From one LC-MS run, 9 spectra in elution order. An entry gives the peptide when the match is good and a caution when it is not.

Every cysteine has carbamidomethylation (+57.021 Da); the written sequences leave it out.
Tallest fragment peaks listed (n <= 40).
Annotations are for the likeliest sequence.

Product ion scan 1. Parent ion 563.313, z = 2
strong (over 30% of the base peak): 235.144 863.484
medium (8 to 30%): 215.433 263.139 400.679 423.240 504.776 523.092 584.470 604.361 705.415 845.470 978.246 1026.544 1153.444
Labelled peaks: 604.36 -> y_5+, 705.42 -> y_6+ +T, 863.48 -> y_8+ +GT, 1026.54 -> y_9+ +Y, 263.14 -> b_2+ +VY, 845.47 -> y_8-H2O+, 423.24 -> y_8-H2O++, 504.78 -> y_9-H2O++, 235.14 -> a_2+
Peptide matches: {"VYGTTGTK(lac)VK": "35%", "other": "65%"}

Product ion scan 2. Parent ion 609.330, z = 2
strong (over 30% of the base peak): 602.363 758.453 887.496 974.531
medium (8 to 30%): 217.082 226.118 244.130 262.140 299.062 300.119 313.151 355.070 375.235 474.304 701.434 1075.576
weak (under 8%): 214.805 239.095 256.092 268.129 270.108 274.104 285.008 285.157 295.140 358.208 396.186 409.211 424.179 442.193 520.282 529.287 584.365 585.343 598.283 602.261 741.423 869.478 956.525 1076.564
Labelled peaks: 375.24 -> y_2+ +K(lac)R, 474.30 -> y_3+ +V, 602.36 -> y_4+ +Q, 701.43 -> y_5+ +V, 758.45 -> y_6+ +G, 887.50 -> y_7+ +E, 974.53 -> y_8+ +S, 1075.58 -> y_9+ +T, 244.13 -> b_3+ +AAT, 358.21 -> y_2-NH3+, 741.42 -> y_6-NH3+, 869.48 -> y_7-H2O+, 956.53 -> y_8-H2O+, 529.29 -> y_9-H2O++, 226.12 -> b_3-H2O+, 313.15 -> b_4-H2O+, 442.19 -> b_5-H2O+, 598.28 -> b_7-H2O+, 217.08 -> internal SE, 256.09 -> internal SEG-H2O, 274.10 -> internal SEG, 285.16 -> internal GVQ
Peptide matches: {"AATSEGVQVK(lac)R": "90%"}
Modifications: lactylation on K10
From protein: Methyl-CpG-binding protein 2 (MECP2, P51608)
Order not fixed by the main ion series: K10-R11

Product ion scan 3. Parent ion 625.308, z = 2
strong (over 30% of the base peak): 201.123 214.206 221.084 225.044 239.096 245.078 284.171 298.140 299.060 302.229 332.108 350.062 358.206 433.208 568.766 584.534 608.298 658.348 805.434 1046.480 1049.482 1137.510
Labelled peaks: 284.17 -> y_2+ +HK, 658.35 -> y_5+ +SK(lac)S, 805.43 -> y_6+ +F, 1049.48 -> y_8+ +DE, 568.77 -> y_9++ +S, 201.12 -> b_2+ +LS, 298.14 -> b_3-H2O+, 332.11 -> internal SDE
Peptide matches: {"LSDEFSK(lac)SHK": "85%", "other": "15%"}
Modifications: lactylation on K7
From protein: ATP-dependent RNA helicase DDX50 (DDX50, Q9BQ39)
Order not fixed by the main ion series: D3-E4, S6-S8, H9-K10

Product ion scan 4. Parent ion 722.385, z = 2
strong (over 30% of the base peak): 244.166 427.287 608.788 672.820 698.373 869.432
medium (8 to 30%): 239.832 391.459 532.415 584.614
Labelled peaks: 244.17 -> y_2+ +PK, 698.37 -> y_6+, 869.43 -> y_8+ +NG, 608.79 -> y_10++ +K(lac)M(ox), 427.29 -> b_3+ +LLK(lac)
Peptide matches: {"LLK(lac)M(ox)NGPEDLPK selected as M+1": "40%", "other": "60%"}

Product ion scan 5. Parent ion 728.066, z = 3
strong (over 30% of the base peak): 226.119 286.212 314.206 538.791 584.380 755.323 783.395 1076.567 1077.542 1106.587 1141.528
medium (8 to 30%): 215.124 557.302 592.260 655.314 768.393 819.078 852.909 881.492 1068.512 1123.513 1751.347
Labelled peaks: 557.30 -> y_6+, 783.40 -> y_8+ +PE, 1076.57 -> y_11+ +PPV, 538.79 -> y_11++, 768.39 -> b_6+, 881.49 -> b_7+ +L, 1106.59 -> b_9+ +PQ
Peptide matches: {"RPK(lac)ANELPQPPVPEPANAGK": "40%", "other": "60%"}

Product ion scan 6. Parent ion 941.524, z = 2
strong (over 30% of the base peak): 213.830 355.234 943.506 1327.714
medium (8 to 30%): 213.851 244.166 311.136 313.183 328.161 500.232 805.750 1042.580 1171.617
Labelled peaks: 244.17 -> y_2+ +PK, 943.51 -> y_8+, 1042.58 -> y_9+ +V, 1171.62 -> y_10+ +E, 1327.71 -> y_12+ +GV, 355.23 -> b_3+ +LLQ, 328.16 -> internal QAQ, 500.23 -> internal PSK(lac)D
Peptide matches: {"LLQAQGVEVPSK(lac)DSLPK selected as M+1": "40%", "other": "60%"}

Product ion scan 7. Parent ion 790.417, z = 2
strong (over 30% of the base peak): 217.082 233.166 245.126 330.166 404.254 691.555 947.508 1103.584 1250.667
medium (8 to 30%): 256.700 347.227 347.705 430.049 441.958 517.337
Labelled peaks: 347.23 -> y_2+ +K(lac)K, 404.25 -> y_3+ +G, 517.34 -> y_4+ +I, 947.51 -> y_8+, 1103.58 -> y_10+ +GV, 1250.67 -> y_11+ +F, 217.08 -> b_2+ +TD, 330.17 -> b_3+ +I
Peptide matches: {"TDIFGVEETAIGK(lac)K": "75%", "other": "25%"}

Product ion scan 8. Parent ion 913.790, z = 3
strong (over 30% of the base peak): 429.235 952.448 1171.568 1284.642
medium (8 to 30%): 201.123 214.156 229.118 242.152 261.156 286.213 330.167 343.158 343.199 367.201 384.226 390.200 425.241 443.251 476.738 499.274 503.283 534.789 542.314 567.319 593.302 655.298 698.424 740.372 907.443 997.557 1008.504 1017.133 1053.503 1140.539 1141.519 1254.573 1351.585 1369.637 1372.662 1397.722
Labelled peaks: 593.30 -> y_6+, 740.37 -> y_7+ +F, 952.45 -> y_9+ +PD, 476.74 -> y_9++, 1053.50 -> y_10+ +T, 1140.54 -> y_11+ +S, 1254.57 -> y_12+ +N, 242.15 -> b_2+ +QI, 384.23 -> b_4+ +AA, 499.27 -> b_10++, 534.79 -> b_11++ +A, 1351.59 -> y_13-NH3+, 367.20 -> b_4-NH3+, 567.32 -> b_5-NH3+, 214.16 -> a_2+, 907.44 -> precursor-NH3+++, 343.20 -> internal AAK(lac)
Peptide matches: {"QIAAK(lac)IGGDAATTVNNSTPDFGFGGQK selected as M+2": "40%", "other": "60%"}

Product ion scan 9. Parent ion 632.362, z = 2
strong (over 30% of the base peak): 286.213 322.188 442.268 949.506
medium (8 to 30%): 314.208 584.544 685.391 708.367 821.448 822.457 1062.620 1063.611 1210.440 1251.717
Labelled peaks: 322.19 -> y_2+ +FR, 708.37 -> y_6+, 821.45 -> y_7+ +L, 949.51 -> y_8+ +Q, 314.21 -> b_2+ +K(lac)L, 442.27 -> b_3+ +Q, 286.21 -> a_2+, 822.46 -> y_7+ isotope
Peptide matches: {"K(lac)LQLSLADFR selected as M+1": "40%", "other": "60%"}

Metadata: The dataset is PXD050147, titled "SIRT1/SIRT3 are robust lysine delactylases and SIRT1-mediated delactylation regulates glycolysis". Species sampled: Homo sapiens. The study asks whether the sirtuins SIRT1 and SIRT3 remove lysine lactylation (Kla) and which proteins they target. Proteins from wild-type, SIRT1 knockout and SIRT3 knockout HepG2 cells were digested, and lactylated or acetylated peptides were enriched with pan-specific antibodies and quantified. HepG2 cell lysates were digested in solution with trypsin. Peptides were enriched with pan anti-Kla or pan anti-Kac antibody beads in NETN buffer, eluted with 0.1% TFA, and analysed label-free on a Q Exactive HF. The proteins had been digested by trypsin. The spectra come from Q Exactive HF, and fragmentation was by HCD.